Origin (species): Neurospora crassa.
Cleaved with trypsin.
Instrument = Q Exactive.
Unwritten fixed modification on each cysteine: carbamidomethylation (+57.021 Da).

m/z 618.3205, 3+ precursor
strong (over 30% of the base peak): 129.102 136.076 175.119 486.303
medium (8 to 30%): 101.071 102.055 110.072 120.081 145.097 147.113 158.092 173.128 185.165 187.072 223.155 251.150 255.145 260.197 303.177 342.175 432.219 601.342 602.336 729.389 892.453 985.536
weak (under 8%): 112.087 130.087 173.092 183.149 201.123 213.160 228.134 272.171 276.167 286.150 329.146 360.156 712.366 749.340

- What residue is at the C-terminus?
  R (arginine).

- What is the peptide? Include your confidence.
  {"IVKQEAYEYQDPITR": 0.99}

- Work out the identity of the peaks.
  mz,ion
175.119,y1
276.167,y2
486.303,y4
729.389,y6
892.453,y7
213.160,b2
158.092,y1-NH3
712.366,y6-NH3
185.165,a2
329.146,int(QEA)
101.071,imm Q
102.055,imm E
112.087,imm R-NH3
136.076,imm Y

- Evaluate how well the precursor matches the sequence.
  Calc. m/z 618.3195, error +1.6 ppm.